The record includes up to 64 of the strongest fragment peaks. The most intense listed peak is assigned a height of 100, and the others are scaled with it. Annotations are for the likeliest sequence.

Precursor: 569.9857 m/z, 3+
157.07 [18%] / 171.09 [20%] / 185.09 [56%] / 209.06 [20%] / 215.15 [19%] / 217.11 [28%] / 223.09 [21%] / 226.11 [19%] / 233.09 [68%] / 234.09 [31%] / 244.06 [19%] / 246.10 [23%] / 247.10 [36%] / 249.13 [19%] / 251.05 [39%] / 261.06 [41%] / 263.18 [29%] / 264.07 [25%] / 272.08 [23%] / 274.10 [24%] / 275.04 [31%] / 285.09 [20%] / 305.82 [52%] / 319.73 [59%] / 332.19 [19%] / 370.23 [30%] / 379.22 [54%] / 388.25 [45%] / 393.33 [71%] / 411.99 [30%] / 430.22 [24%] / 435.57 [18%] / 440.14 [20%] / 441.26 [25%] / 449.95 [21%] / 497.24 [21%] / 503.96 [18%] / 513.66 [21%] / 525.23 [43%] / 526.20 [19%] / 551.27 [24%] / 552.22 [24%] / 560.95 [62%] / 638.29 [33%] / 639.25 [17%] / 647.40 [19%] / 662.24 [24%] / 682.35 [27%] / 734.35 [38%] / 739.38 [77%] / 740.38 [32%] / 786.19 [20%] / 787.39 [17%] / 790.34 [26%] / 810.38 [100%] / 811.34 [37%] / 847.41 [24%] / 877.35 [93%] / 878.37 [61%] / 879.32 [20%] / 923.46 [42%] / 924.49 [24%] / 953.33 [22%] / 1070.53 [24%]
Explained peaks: y1 = 185.09; y2++ = 157.07; y3 = 441.26; y4++ = 285.09; y5 = 682.35; y6 = 739.38; y7 = 810.38; y8 = 923.46; y9 = 1070.53; b2 = 251.05; b3 = 388.25; b4 = 525.23; b4++ = 263.18; b5 = 638.29; b5++ = 319.73; b6++ = 393.33; b7++ = 449.95; b9++ = 513.66; y4-H2O = 551.27; y4-NH3 = 552.22; b2-H2O = 233.09; a2 = 223.09; a4 = 497.24; y6++ or b3-H2O = 370.23; b4 isotope = 526.20; b5 isotope = 639.25; y6 isotope = 740.38; y7 isotope = 811.34; y8 isotope = 924.49
Putative peptide: LHHHLFLAGLQQQR[Label:13C(6)15N(4)] [99%]
PTMs: a heavy SILAC label on R14; Elemental formula: C71[13C]6H120N22[15N]4O18; Explained intensity: 51%; Bond coverage: 12 of 13; Taxon: Homo sapiens; Residues whose order the peaks leave open: L1-H2

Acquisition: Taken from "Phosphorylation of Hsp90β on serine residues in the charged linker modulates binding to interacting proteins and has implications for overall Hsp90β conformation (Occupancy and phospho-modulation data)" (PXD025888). This sample is of Homo sapiens origin. Acquisition instrument: Orbitrap Fusion. Fragments were measured at unit resolution, so match them within 0.5 m/z.